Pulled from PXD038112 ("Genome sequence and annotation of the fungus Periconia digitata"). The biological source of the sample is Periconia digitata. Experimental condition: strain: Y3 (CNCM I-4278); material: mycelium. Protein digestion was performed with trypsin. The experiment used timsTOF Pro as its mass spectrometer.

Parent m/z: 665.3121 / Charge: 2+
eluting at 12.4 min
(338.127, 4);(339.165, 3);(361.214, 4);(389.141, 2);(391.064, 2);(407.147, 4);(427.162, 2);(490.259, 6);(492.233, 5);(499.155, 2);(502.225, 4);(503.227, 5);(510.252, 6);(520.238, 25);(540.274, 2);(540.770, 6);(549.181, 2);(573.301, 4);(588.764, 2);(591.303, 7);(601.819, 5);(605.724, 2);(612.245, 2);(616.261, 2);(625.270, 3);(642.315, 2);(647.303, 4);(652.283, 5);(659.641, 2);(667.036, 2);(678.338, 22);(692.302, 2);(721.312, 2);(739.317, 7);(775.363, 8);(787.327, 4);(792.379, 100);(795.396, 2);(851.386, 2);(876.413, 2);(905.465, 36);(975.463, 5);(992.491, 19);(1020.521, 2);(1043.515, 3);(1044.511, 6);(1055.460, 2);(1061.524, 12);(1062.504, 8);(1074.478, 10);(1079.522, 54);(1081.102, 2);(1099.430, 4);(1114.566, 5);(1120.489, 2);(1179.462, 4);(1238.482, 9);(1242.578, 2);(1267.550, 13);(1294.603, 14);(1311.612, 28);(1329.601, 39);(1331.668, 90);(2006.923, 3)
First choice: SYSSINSTESVR
Assignment confidence: very strong
Mods: none | Formula: C54H88N16O23 | Monoisotopic mass: 1328.6208 Da | Precursor mass error: -8.4 ppm | Matched intensity: 52% | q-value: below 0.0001 | Protein match: Glycogen debranching enzyme (PDIGIT_LOCUS14894, A0A9W4UTS3) | Protein positions: 727-738 | Organism: Periconia digitata | Stretches of unproven order: S10-R12
Fragment assignments: b3 at 338.127; y3 at 361.214; b4-H2O at 407.147; y4 at 490.259; b5-H2O at 520.238; y10++ at 540.274; y5-H2O at 573.301; y5 at 591.303; b6 at 652.283; y6 at 678.338; b7-H2O at 721.312; b7 at 739.317; y7-NH3 at 775.363; y7 at 792.379; y8 at 905.465; y9-NH3 at 975.463; y9 at 992.491; y10-H2O at 1061.524; y10-NH3 at 1062.504; y10 at 1079.522; y11 at 1242.578